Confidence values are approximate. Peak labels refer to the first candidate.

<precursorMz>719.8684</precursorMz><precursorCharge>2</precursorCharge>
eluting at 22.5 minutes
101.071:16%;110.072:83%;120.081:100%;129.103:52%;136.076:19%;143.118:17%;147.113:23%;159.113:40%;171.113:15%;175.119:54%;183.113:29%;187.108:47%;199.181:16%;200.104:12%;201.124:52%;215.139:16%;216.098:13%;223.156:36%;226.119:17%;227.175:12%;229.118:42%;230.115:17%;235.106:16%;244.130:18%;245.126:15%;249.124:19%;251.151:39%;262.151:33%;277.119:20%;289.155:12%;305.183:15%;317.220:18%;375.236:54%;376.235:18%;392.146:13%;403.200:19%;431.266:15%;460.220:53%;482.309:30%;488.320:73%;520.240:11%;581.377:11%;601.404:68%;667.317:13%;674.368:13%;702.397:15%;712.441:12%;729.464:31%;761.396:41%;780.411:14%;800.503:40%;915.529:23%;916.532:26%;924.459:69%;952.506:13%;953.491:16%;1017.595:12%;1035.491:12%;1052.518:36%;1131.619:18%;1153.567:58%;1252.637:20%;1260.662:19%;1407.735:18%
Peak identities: y1 +R = 175.119, y5 = 674.368, y6 +S = 761.396, y7 +Y = 924.459, y8 +Q = 1052.518, y9 +T = 1153.567, y10 +V = 1252.637, b2 +SV = 187.108, y8-NH3 = 1035.491, a2 = 159.113, Q immonium = 101.071, Y immonium = 136.076
Best match: SVVTQYSAWLER (very strong, 99%)
Modifications: none; Chemical formula: C65H99N17O20; Intensity explained: 23%; Bonds covered: 7 of 11; Precursor neutral mass: 1437.722 Da

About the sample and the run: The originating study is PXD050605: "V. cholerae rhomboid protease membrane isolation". Biological source: Vibrio cholerae O1 biovar El Tor str. N16961. Sample details: strain: N16961; material: membrane fraction; fraction: gel band 10. The digesting enzyme was trypsin. Tandem mass spectra were obtained on Orbitrap Fusion Lumos.